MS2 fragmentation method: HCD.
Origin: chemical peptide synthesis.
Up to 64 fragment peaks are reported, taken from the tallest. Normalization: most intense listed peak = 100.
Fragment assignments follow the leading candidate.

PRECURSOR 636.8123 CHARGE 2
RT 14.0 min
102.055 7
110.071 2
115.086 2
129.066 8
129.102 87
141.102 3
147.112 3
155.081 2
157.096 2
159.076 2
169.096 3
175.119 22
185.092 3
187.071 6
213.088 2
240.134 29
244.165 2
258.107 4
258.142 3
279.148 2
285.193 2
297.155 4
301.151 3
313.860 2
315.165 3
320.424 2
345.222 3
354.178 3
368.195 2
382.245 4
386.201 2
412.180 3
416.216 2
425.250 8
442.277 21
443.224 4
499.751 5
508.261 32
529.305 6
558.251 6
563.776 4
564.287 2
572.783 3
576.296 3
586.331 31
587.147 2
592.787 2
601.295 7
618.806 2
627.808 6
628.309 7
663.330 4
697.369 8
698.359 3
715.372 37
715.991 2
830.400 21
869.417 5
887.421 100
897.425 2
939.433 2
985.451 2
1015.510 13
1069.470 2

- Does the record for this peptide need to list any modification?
  Nope.

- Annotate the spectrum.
  175.119 = y1; 345.222 = y3; 442.277 = y4; 529.305 = y5; 586.331 = y6; 715.372 = y7; 830.400 = y8; 887.421 = y9; 1015.510 = y10; 508.261 = y10 2+; 572.783 = y11 2+; 601.295 = y12 2+; 129.066 = b2; 258.107 = b3; 386.201 = b4; 443.224 = b5; 558.251 = b6; 425.250 = y4-NH3; 697.369 = y7-H2O; 869.417 = y9-H2O; 499.751 = y10-NH3 2+; 563.776 = y11-H2O 2+; 592.787 = y12-NH3 2+; 368.195 = b4-H2O; 627.808 = p-H2O 2+; 155.081 = int(PG); 157.096 = int(SP-CO); 159.076 = int(GE-CO); 185.092 = int(SP); 187.071 = int(GE); 240.134 = int(EK-H2O); 258.142 = int(EK); 297.155 = int(GEK-H2O); 301.151 = int(KGD); 315.165 = int(GEK); 102.055 = E immonium; 628.309 = p-H2O 2+ isotope

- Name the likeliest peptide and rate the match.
  AGEKGDEGSPGIR
Estimated confidence: high

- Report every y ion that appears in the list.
  y1, y3, y4, y5, y6, y7, y8, y9, y10, y11 and y12.

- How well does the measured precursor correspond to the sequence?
  Calculated m/z 636.8126 implies an error of -0.4 ppm.

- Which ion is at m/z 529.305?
  At m/z 529.305: y5, corresponding to the last 5 residues (SPGIR), charge 1+.